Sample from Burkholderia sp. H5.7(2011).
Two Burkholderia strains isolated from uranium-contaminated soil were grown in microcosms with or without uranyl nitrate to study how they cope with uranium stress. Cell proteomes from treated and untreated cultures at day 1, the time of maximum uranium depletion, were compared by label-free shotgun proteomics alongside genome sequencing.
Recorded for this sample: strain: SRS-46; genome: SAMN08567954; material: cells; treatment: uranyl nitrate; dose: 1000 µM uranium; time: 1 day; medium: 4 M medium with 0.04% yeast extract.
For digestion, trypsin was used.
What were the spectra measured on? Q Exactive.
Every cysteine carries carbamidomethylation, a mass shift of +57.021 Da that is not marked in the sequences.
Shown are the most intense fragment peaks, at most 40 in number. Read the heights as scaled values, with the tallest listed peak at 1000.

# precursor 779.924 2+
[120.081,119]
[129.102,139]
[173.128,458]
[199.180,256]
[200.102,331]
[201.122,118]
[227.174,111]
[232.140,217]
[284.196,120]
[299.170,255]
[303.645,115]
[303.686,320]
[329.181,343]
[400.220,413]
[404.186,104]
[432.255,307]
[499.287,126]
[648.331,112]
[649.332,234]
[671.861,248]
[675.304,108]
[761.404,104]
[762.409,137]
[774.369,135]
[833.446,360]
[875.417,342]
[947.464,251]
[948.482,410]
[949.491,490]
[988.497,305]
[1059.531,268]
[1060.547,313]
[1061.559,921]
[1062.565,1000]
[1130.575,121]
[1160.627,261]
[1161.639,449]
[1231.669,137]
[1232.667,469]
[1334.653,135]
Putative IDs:
* TVQAVLDAITDAVSR [confident, 99%]
Chemical formula: C66H115N19O24 | Explained intensity: 26% | Cleavages seen: 8 of 14 | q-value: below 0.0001 | Precursor neutral mass: 1557.833 Da | Order taken from the database: T1-V2, D7-A8, T10-D11, A12-R15
Fragment annotation:
a2: 173.128
b4: 400.220
b3: 329.181
y10: 1060.547
y4: 432.255
int VQA: 299.170
y9: 947.464
b5: 499.287
int AVL: 284.196
b2: 201.122
y6: 648.331
y7: 761.404